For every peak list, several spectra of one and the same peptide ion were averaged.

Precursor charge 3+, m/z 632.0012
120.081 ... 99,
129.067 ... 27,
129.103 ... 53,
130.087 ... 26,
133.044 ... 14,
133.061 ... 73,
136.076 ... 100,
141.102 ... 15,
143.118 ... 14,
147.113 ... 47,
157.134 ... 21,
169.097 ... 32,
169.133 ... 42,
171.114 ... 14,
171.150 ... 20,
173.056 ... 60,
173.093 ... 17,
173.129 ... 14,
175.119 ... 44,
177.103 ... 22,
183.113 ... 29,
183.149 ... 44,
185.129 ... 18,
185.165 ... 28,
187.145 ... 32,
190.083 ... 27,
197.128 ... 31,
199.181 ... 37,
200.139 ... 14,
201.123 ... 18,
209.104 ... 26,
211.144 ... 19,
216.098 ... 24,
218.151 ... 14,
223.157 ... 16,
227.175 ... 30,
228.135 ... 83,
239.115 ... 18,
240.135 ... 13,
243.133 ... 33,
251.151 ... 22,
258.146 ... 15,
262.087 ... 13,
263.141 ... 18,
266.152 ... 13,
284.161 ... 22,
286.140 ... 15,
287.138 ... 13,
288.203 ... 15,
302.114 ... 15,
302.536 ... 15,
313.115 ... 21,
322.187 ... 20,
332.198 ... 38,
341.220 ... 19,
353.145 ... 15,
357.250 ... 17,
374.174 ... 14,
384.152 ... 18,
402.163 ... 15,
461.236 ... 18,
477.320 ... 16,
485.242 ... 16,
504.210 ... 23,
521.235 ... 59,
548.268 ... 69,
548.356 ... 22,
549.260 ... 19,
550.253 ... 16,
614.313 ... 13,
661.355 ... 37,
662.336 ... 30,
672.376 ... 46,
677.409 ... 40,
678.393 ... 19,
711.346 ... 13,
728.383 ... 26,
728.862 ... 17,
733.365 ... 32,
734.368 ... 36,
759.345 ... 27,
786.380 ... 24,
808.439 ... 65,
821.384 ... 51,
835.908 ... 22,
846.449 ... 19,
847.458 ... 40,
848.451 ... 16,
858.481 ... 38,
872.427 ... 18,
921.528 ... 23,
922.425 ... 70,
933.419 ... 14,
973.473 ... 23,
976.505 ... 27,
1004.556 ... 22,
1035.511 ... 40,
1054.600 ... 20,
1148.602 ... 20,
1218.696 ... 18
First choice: LLLHAEMLTITHPAYGN (99%)
Mods: none
Theoretical neutral mass: 1892.9819 Da
Backbone bonds with an ion: 12 of 16
Source protein: Dual-specificity RNA pseudouridine synthase RluA (rluA, P0AA37)
Protein's organism: Escherichia coli
Order not fixed by the main ion series: L3-H4, T11-H12, P13-A14
Ion assignments:
  136.076 immonium Y
  133.061 y1
  808.439 b7
  173.056 y2-NH3
  521.235 y5
  677.409 b6
  199.181 a2
  227.175 b2
  759.345 y7
  190.083 y2
  921.528 b8
  973.473 y9
  504.210 y5-NH3
  1004.556 b9-H2O
  548.356 b5
  322.187 internal LHA
  1218.696 b11-H2O
  872.427 y8
  477.320 b4
  353.145 y3
  374.174 internal EML

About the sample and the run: The sample under study is from Escherichia coli. Fragmentation was carried out by HCD.